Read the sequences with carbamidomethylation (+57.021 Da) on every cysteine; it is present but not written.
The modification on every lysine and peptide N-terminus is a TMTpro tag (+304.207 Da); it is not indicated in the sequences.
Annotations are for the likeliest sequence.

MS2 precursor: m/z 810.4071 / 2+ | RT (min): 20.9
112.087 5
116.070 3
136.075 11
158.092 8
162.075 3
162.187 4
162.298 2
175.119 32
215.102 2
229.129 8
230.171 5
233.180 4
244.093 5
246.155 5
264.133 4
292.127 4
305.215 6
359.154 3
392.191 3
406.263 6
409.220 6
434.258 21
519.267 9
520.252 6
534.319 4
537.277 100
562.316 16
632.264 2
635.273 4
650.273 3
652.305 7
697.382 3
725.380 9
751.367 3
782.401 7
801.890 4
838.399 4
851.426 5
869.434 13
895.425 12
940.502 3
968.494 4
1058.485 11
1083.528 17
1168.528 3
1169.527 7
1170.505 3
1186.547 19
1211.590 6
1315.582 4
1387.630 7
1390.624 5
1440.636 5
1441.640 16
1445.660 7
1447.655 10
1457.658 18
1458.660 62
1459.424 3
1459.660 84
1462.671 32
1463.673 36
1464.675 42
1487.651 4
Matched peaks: y1 +R 175.119, y2 +A 246.155, y3 +Y 409.220, y4 +Q 537.277, y5 +D 652.305, y6 +V 751.367, y7 +S 838.399, y8 +G 895.425, y9 +Y 1058.485, y10 +Q 1186.547, b1 +E 434.258, b2 +Q 562.316, b3 +Y 725.380, b4 +G 782.401, b5 +S 869.434, b6 +V 968.494, b7 +D 1083.528, b8 +Q 1211.590, y1-NH3 158.092, y2-NH3 229.129, y3-NH3 392.191, y4-H2O 519.267, y4-NH3 520.252, y5-NH3 635.273, y10-H2O 1168.528, y10-NH3 1169.527, b5-H2O 851.426, a1 406.263, a2 534.319, a3 697.382, a6 940.502, precursor-NH3++ 801.890, int. VD 215.102, int. DQ 244.093, int. QY-CO 264.133, int. QY 292.127, int. GSVD 359.154, immonium R-NH3 112.087, immonium Y 136.075, tag ion 305.215
Ranked matches: {"EQYGSVDQYAR": "high"}
Modified residues: only the fixed ones
Elemental formula: C64[13C]7H107N17[15N]2O24
Monoisotopic mass: 1618.7912 Da
Share of listed intensity explained: 52%
Taxon: Homo sapiens
Measured neutral mass: 1618.800 Da

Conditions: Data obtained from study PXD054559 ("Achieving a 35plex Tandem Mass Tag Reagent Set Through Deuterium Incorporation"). The sample analysed here came from Homo sapiens. Enzyme: trypsin. These are HCD spectra.